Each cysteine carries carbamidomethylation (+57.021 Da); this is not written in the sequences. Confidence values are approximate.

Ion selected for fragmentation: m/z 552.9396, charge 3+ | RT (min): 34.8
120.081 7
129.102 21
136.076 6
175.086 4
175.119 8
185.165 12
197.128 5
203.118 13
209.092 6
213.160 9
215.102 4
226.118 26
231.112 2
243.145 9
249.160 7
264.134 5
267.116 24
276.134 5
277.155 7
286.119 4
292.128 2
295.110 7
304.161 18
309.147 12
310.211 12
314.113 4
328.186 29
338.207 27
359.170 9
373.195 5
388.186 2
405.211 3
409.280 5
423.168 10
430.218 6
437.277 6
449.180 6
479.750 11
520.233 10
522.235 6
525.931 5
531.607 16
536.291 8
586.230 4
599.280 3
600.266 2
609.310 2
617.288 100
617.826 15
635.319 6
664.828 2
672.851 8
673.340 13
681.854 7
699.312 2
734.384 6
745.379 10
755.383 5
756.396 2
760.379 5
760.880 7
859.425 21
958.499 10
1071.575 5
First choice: M(+15.99)FQYLVNKPSEER (high, 99%)
PTMs: oxidation on M1; Elemental formula: C73H113N19O23S; Monoisotopic mass: 1655.7977 Da; Mass error: -0.5 ppm; Matched intensity: 69%; Backbone bonds with an ion: 11 of 12; Source protein: Ribonucleoside-diphosphate reductase subunit M2 B (RRM2B, Q7LG56); Position in protein: 238-250; Observed mass: 1655.797 Da; Stretches of unproven order: S10-E11
Fragment matches:
immonium F	120.081
immonium Y	136.076
y1	175.119
LV-CO internal	185.165
LV internal	213.160
b2-CH4SO	231.112
NK internal	243.145
YL-CO internal	249.160
QY-CO internal	264.134
a2	267.116
FQ internal	276.134
YL internal	277.155
QY internal	292.128
b2	295.110
y2	304.161
y5^2	309.147
b3-CH4SO	359.170
y6^2	373.195
QYL internal	405.211
b3	423.168
y7^2	430.218
y8^2	479.750
y4	520.233
b4-CH4SO	522.235
precursor-CH4SO^3	531.607
y9^2	536.291
b4	586.230
y5-H2O	599.280
y5-NH3	600.266
y10-NH3^2	609.310
y5	617.288
y10^2	617.826
b5-CH4SO	635.319
y11-H2O^2	672.851
y11-NH3^2	673.340
y11^2	681.854
b5	699.312
b6-CH4SO	734.384
y6	745.379
y12^2	755.383
y7	859.425
y8	958.499
y9	1071.575

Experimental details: Origin (species): Homo sapiens. Fragmented using HCD.